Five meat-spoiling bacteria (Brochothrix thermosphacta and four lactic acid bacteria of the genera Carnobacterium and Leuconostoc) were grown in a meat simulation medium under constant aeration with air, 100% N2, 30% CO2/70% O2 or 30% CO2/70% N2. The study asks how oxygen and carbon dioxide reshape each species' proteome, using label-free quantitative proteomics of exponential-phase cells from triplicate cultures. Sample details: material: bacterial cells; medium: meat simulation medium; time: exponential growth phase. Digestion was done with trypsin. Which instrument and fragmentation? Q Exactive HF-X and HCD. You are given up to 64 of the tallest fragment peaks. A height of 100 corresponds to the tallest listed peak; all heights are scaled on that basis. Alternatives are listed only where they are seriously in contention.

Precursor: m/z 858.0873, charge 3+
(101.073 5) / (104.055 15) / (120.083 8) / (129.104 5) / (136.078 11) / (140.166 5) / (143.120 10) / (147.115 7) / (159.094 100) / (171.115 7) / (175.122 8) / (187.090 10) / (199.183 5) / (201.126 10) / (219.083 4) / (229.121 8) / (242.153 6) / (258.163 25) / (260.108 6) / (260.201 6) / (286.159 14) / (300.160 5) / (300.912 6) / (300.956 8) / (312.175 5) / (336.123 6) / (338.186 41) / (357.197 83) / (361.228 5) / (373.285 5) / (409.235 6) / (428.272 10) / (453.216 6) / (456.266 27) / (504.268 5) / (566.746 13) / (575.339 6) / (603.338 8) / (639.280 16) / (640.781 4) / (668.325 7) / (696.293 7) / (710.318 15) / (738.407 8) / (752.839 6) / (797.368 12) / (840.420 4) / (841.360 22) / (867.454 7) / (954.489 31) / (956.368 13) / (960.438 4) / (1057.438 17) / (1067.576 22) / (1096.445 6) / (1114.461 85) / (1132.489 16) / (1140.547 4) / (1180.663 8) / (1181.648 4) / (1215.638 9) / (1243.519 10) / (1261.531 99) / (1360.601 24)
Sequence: M(ox)VHNGIEYGDMQLISESYDILK picked at isotope +1 (95%); else MVH(ox)NGIEYGDMQLISESYDILK picked at isotope +1 (5%)
Modified residues: oxidation on M1
Matched intensity: 30%
Bond coverage: 12 of 21
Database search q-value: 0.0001
Identified fragments, taking the likeliest candidate:
(101.073 5) "Q immonium" / (104.055 15) "M immonium" / (120.083 8) "unassigned" / (129.104 5) "y1-H2O" / (136.078 11) "Y immonium" / (140.166 5) "unassigned" / (143.120 10) "unassigned" / (147.115 7) "y1" / (159.094 100) "unassigned" / (171.115 7) "unassigned" / (175.122 8) "unassigned" / (187.090 10) "unassigned" / (199.183 5) "unassigned" / (201.126 10) "unassigned" / (219.083 4) "unassigned" / (229.121 8) "unassigned" / (242.153 6) "unassigned" / (258.163 25) "unassigned" / (260.108 6) "unassigned" / (260.201 6) "y2" / (286.159 14) "unassigned" / (300.160 5) "internal GIE" / (300.912 6) "unassigned" / (300.956 8) "unassigned" / (312.175 5) "unassigned" / (336.123 6) "internal YGD" / (338.186 41) "unassigned" / (357.197 83) "unassigned" / (361.228 5) "unassigned" / (373.285 5) "y3" / (409.235 6) "unassigned" / (428.272 10) "unassigned" / (453.216 6) "unassigned" / (456.266 27) "unassigned" / (504.268 5) "unassigned" / (566.746 13) "b10^2" / (575.339 6) "unassigned" / (603.338 8) "unassigned" / (639.280 16) "unassigned" / (640.781 4) "unassigned" / (668.325 7) "b6" / (696.293 7) "b12^2" / (710.318 15) "unassigned" / (738.407 8) "y6" / (752.839 6) "b13^2" / (797.368 12) "b7" / (840.420 4) "unassigned" / (841.360 22) "unassigned" / (867.454 7) "y7" / (954.489 31) "y8" / (956.368 13) "unassigned" / (960.438 4) "b8" / (1057.438 17) "unassigned" / (1067.576 22) "y9" / (1096.445 6) "unassigned" / (1114.461 85) "b10-H2O" / (1132.489 16) "b10" / (1140.547 4) "unassigned" / (1180.663 8) "y10" / (1181.648 4) "unassigned" / (1215.638 9) "unassigned" / (1243.519 10) "unassigned" / (1261.531 99) "unassigned" / (1360.601 24) "unassigned"